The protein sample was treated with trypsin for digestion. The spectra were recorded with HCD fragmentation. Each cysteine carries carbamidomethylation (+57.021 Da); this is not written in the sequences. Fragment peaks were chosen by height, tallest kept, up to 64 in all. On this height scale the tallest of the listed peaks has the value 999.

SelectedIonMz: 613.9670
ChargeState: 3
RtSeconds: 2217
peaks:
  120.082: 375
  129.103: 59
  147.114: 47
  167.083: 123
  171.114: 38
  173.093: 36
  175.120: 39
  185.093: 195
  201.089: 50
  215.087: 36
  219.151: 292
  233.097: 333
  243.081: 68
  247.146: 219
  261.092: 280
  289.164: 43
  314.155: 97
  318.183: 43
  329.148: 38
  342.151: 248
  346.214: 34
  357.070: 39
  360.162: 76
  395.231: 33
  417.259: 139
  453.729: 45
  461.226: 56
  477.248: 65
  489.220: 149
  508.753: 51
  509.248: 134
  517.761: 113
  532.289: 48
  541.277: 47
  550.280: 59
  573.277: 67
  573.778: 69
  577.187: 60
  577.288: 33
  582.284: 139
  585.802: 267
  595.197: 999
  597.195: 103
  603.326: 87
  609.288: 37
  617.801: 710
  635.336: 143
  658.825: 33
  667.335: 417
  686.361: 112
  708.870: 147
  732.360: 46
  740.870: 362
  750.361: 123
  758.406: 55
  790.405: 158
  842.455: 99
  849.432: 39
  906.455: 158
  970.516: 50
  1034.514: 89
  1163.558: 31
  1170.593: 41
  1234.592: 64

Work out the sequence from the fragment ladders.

For the precursor at m/z 613.9670 in charge state 3+, the neutral mass is 1838.879 Da.

y ladder (C-terminus first), start = water + proton (19.018):
y1 175.120: +156.102 = R
y2 289.164: +114.044 = N
y3 417.259: +128.095 = K
y4 532.289: +115.030 = D
y5 603.326: +71.037 = A
y6 750.361: +147.035 = M(+15.99)
y7 849.432: +99.071 = V
y8 906.455: +57.023 = G
y9 1034.514: +128.059 = Q
y10 1163.558: +129.044 = E
y11 1234.592: +71.034 = A
Step from the final y ion to the whole peptide (MH+): 605.29 = residues left unassigned

With a proton (1.007) as the starting point, the b ladder from the N-terminus reads:
b2 261.092: +260.085 = perhaps E + M (order unknown)
b3 360.162: +99.070 = V

Across the two ladders, b 360.162 to the complement of y 1234.592: 246.14 = perhaps F + V (order unknown)

What the steps support is [260.085 Da]V[246.14 Da]AEQGVM(+15.99)ADKNR; they leave the rest open.

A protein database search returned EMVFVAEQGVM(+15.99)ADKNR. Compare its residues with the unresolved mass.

The gap of 260.085 is EM, calculated 260.083.
The gap of 246.14 is FV, calculated 246.137.
Peptide mass: 1838.866 Da (calculated).

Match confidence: near certain, 99%
Matched peaks: Imm-F at 120.082, internal VA at 171.114, internal AE-CO at 173.093, y1 at 175.120, internal AE at 201.089, internal VF-CO at 219.151, a2 at 233.097, b2-H2O at 243.081, internal VF at 247.146, b2 at 261.092, y2 at 289.164, internal FVA at 318.183, internal AEQ at 329.148, b3-H2O at 342.151, internal VFV at 346.214, b3 at 360.162, y3 at 417.259, y8++ at 453.729, b4-H2O at 489.220, y9-H2O++ at 508.753, y9-NH3++ at 509.248, y9++ at 517.761, y4 at 532.289, y10-CH4SO++ at 550.280, y10-H2O++ at 573.277, y10-H2O++ iso1 at 573.778, y10++ at 582.284, y11-CH4SO++ at 585.802, y5 at 603.326, y11-NH3++ at 609.288, y11++ at 617.801, y12-CH4SO++ at 635.336, y12-NH3++ at 658.825, y12++ at 667.335, y6-CH4SO at 686.361, y13-CH4SO++ at 708.870, y13++ at 740.870, y6 at 750.361, y14-CH4SO++ at 758.406, y14++ at 790.405, y8-CH4SO at 842.455, y7 at 849.432, y8 at 906.455, y9-CH4SO at 970.516, y9 at 1034.514, y10 at 1163.558, y11-CH4SO at 1170.593, y11 at 1234.592